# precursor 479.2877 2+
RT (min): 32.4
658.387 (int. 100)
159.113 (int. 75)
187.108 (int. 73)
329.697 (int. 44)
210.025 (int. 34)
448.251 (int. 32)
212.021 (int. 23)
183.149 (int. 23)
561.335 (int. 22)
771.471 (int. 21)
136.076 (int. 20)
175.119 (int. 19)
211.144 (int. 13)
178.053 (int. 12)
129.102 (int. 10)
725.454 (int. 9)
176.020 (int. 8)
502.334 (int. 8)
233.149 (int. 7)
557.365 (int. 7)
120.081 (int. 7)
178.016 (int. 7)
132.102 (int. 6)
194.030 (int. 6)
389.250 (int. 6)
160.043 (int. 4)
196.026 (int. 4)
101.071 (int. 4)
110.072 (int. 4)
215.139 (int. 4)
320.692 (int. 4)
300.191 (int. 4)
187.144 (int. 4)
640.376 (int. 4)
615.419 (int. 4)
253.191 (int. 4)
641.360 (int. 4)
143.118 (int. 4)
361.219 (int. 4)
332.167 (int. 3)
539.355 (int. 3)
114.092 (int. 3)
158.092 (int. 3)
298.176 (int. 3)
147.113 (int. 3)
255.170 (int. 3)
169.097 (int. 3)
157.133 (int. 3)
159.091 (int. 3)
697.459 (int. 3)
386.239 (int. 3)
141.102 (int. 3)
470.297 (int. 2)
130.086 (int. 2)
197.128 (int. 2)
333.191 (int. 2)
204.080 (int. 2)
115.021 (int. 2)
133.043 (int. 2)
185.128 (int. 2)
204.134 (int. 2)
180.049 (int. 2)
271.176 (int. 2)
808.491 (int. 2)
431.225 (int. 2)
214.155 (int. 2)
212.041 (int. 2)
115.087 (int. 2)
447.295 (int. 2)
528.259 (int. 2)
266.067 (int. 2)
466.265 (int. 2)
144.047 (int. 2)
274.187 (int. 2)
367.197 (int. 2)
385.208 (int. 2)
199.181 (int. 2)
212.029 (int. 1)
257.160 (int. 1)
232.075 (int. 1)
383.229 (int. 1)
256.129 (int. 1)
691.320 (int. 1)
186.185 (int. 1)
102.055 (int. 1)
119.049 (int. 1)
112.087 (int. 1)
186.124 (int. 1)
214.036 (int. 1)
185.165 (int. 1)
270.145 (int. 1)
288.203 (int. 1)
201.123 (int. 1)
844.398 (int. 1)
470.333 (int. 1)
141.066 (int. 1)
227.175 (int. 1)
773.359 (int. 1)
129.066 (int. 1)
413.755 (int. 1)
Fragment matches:
  175.12 y1+
  274.19 y2+
  361.22 y3+
  448.25 y4+
  561.34 y5+
  658.39 y6+
  329.70 y6++
  771.47 y7+
  386.24 y7++
  187.11 b2+
  300.19 b3+
  158.09 y1-NH3+
  257.16 y2-NH3+
  431.23 y4-NH3+
  640.38 y6-H2O+
  641.36 y6-NH3+
  320.69 y6-H2O++
  169.10 b2-H2O+
  159.11 a2+
  183.15 int(LP-CO)
  201.12 int(LS)
  211.14 int(LP)
  298.18 int(PLS)
  385.21 int(PLSS)
  112.09 imm. R-NH3
Peptide matches:
- SVLPLSSVR (high, 99%)
Chemical formula: C42H76N12O13
Monoisotopic mass: 956.5655 Da
Precursor mass error: -4.8 ppm
Intensity explained: 61%
Backbone bonds with an ion: 7 of 8
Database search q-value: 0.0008
Observed mass: 956.561 Da
Order not shown by the fragments: S1-V2

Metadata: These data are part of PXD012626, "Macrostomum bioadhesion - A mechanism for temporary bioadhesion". The sample originates from Macrostomum lignano. Sample details: strain: DV1; material: adhesive footprints. Digestion protease: trypsin. The measurements used Q Exactive as the mass spectrometer and HCD for fragmentation.